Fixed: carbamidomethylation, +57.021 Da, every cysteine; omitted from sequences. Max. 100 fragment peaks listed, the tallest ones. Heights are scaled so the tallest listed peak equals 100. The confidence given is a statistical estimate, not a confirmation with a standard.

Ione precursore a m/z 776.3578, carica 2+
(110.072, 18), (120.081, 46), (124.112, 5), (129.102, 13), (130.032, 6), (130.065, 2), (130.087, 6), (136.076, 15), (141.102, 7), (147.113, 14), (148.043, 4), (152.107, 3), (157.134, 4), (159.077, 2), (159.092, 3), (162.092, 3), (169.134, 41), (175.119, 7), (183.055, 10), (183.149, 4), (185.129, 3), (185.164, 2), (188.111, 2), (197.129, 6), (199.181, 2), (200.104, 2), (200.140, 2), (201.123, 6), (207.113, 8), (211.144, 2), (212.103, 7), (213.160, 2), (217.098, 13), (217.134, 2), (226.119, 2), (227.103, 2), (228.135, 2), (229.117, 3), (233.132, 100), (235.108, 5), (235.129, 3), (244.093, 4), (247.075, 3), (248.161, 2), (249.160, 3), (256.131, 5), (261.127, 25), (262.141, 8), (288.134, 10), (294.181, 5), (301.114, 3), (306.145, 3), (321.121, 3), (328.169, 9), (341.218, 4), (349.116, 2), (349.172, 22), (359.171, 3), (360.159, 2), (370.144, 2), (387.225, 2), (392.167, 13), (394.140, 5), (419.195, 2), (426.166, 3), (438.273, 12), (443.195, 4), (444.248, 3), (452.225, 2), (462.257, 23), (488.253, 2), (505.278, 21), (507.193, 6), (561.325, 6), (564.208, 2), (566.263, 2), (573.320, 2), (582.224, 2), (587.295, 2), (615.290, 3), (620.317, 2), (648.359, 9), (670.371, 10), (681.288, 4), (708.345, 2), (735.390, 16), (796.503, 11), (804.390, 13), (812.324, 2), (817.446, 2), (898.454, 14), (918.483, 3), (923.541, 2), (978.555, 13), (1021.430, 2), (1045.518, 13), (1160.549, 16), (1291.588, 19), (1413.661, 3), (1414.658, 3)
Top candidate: M[Oxidation]IMDFYSSVLSDK - 99%
Molecular formula: C68H106N14O23S2
Monoisotopic mass: 1550.6997 Da
Error: +0.9 ppm
Cleavages seen: 11 of 12
Precursor neutral mass: 1550.701 Da
Fragment annotation:
120.081 imm F
129.102 y1-H2O
130.087 y1-NH3
136.076 imm Y
147.113 y1
185.164 int. VL-CO
197.129 b2-CH4SO
201.123 int. LS
213.160 int. VL
233.132 a2
247.075 int. MD
261.127 b2
262.141 y2
328.169 b3-CH4SO
349.172 y3
360.159 int. IMD
387.225 int. SSVL
392.167 b3
394.140 int. MDF
426.166 int. DFY
443.195 b4-CH4SO
444.248 y4-H2O
462.257 y4
507.193 b4
561.325 y5
648.359 y6
735.390 y7
898.454 y8
1045.518 y9
1160.549 y10
1291.588 y11

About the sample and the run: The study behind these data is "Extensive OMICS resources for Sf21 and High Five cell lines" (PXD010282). Organisms in this study: Spodoptera frugiperda and Trichoplusia ni. Conditions of this sample: strain: Sf21; material: cells; extract: tryptic peptides, high pH reversed-phase prefractionated; method: MaxQuant Andromeda peak list, HCD FTMS. Proteolysis: trypsin. Where isotope peaks gave a fragment's charge, it was converted to its singly charged m/z.